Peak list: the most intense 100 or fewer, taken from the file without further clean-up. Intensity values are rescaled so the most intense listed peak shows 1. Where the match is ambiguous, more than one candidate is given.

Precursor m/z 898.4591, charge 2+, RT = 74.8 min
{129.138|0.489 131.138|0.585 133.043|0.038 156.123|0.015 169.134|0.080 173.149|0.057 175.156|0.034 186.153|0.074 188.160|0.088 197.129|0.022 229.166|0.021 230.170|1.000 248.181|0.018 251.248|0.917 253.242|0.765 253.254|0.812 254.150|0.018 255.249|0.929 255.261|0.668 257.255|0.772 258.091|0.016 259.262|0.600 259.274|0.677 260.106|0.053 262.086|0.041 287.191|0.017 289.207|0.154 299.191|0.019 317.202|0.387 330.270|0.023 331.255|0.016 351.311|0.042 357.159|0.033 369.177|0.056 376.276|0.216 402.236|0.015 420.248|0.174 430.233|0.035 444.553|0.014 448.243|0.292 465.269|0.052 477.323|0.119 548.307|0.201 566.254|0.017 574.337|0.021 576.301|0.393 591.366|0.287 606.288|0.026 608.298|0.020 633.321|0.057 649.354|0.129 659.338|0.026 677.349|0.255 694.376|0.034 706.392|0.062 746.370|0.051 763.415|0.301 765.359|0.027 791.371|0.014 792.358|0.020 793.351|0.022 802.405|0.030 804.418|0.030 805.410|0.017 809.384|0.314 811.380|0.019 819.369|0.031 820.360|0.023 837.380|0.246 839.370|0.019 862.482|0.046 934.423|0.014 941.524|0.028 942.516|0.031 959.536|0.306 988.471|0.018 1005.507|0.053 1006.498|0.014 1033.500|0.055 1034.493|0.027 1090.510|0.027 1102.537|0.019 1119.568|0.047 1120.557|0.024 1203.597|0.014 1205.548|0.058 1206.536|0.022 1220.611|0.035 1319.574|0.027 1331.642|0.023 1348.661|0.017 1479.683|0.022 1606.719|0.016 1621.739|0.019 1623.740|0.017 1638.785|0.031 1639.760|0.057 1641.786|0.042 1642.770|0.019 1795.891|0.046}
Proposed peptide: [TMT6plex]-SMQTC[Carbamidomethyl]PVGDNTK[TMT6plex]
Estimated probability: 99%
PTMs: a TMT 6/10/11-plex tag on the N-terminus, carbamidomethylation on C5 and a TMT 6/10/11-plex tag on K12 | Matched intensity: 46% | Bonds covered: 11 of 11 | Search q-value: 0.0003 | Precursor neutral mass: 1794.904 Da
Fragment matches: 230.170 tag ion | 131.138 reporter | 129.138 reporter | 576.301 b3 | 317.202 b1 | 809.384 a5 | 959.536 y7 | 763.415 y5 | 448.243 b2 | 591.366 y3 | 677.349 b4 | 837.380 b5 | 376.276 y1 | 548.307 a3 | 420.248 a2 | 289.207 a1 | 649.354 a4 | 477.323 y2 | 706.392 y4 | 1205.548 b9 | 369.177 PVGD internal | 1033.500 b7 | 1005.507 a7 | 1119.568 y8 | 862.482 y6 | 133.043 imm. C(cam) | 1220.611 y9 | 430.233 b2-H2O | 357.159 C[Carbamidomethyl]PV internal | 819.369 b5-H2O | 942.516 y7-NH3 | 941.524 y7-H2O | 659.338 b4-H2O | 1331.642 y10-NH3 | 820.360 b5-NH3 | 574.337 y3-NH3 | 1102.537 y8-NH3 | 254.150 PVG internal | 1348.661 y10 | 934.423 b6 | 1203.597 y9-NH3

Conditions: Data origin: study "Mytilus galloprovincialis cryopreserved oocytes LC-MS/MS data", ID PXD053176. Sample species: Mytilus galloprovincialis. Recorded for this sample: material: oocytes; multiplexed conditions: seawater control, DMSO 1.5 M, ethylene glycol 1.5 M, each cryoprotectant with flash freezing or monitored slow freezing; fraction: 4. The protein sample was treated with trypsin for digestion. The instrument used was LTQ Orbitrap Elite.